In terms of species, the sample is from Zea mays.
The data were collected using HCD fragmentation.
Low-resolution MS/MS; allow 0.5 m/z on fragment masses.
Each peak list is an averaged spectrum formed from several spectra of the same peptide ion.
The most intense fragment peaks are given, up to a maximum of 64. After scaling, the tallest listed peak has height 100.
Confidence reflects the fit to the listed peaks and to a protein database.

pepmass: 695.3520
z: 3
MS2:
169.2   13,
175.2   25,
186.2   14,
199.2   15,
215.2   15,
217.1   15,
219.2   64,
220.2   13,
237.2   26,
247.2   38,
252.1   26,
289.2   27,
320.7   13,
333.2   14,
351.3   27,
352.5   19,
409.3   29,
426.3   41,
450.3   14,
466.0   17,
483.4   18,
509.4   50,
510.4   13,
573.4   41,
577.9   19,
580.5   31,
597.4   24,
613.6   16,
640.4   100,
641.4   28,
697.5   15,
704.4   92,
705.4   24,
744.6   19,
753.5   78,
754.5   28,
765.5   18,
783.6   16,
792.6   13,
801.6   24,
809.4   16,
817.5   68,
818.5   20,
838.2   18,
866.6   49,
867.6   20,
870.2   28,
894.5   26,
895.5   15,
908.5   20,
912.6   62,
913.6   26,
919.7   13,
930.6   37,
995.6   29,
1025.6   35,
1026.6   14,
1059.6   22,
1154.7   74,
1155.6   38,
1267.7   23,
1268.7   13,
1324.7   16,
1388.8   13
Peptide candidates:
* FVVHNVSELELLMM[Oxidation]HNR [probable, 95%]
Mods: oxidation on M14
Theoretical neutral mass: 2083.0343 Da
Bond coverage: 14 of 16
Order taken from the database: F1-V2, E8-L9
What each peak is: 175.2 = y1; 289.2 = y2; 426.3 = y3; 573.4 = y4; 704.4 = y5; 817.5 = y6; 930.6 = y7; 466.0 = y7^2+; 1059.6 = y8; 1388.8 = y11; 744.6 = y12^2+; 801.6 = y13^2+; 870.2 = y14^2+; 580.5 = y14^3+; 919.7 = y15^2+; 613.6 = y15^3+; 247.2 = b2; 483.4 = b4; 597.4 = b5; 783.6 = b7; 1025.6 = b9; 1154.7 = b10; 1267.7 = b11; 792.6 = y13-H2O^2+; 765.5 = b7-H2O; 894.5 = b8-H2O; 219.2 = a2; 409.3 = y6^2+ or y3-NH3; 577.9 = b10^2+ or y9-H2O^2+; 912.6 = b8 or y7-H2O; 705.4 = y5 13C; 818.5 = y6 13C; 895.5 = b8-H2O 13C; 1026.6 = b9 13C; 1155.6 = b10 13C; 1268.7 = b11 13C